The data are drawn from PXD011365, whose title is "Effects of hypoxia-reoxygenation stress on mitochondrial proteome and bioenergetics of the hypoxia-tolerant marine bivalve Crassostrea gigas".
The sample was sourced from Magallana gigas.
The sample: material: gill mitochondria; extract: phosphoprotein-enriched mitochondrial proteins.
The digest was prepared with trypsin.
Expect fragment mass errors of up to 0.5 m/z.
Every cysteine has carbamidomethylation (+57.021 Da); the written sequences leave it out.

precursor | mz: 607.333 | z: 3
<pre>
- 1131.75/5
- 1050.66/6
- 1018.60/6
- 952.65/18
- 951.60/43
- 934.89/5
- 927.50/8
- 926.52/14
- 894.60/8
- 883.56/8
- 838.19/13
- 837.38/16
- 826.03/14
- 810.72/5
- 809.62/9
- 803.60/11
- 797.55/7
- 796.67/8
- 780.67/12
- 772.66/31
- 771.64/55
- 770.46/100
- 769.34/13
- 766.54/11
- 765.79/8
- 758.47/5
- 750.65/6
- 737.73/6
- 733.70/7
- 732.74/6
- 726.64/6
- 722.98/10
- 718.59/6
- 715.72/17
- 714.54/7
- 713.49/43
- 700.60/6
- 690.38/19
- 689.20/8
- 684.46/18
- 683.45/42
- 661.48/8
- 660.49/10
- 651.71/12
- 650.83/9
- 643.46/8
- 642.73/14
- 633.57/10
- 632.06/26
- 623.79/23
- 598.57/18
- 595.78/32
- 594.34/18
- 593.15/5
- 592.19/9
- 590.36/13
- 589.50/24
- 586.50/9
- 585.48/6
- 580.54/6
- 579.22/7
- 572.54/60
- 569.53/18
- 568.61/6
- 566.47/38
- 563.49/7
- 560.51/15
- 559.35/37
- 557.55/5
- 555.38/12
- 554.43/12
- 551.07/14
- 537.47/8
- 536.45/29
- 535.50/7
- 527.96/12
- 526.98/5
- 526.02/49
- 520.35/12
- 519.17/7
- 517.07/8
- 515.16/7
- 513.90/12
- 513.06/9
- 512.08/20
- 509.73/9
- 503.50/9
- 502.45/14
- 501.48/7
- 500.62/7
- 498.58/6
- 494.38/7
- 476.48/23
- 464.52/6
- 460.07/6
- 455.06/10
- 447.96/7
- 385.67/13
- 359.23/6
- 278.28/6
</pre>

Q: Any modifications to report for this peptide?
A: No modification to report.

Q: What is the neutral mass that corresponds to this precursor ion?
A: Multiplying (m/z − 1.00728) by 3 gives a neutral mass of 1818.977 Da.

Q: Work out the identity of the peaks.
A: {"278.28": "y2", "447.96": "b8++", "476.48": "b9++", "517.07": "b10-H2O++", "526.02": "b10++", "527.96": "y9++", "536.45": "b5", "537.47": "b5 13C", "554.43": "y4", "569.53": "b11++", "642.73": "y11++", "683.45": "y5", "684.46": "y5 13C", "715.72": "b13++", "766.54": "b7", "770.46": "y6", "771.64": "y6 13C", "894.60": "b8", "926.52": "y8", "927.50": "y8 13C", "951.60": "b9", "952.65": "b9 13C", "1050.66": "b10"}

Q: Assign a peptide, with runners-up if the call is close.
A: VPLLLTEQGVSEYLMK 0.99

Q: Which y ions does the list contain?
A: y2, y4, y5, y6, y8, y9 and y11.

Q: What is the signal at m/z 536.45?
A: m/z 536.45 = b5; the first 5 residues (VPLLL), charge 1+.

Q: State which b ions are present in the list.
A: b5, b7, b8, b9, b10, b11 and b13.

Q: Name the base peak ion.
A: m/z 770.46 is y6: the last 6 residues (SEYLMK), charge 1+.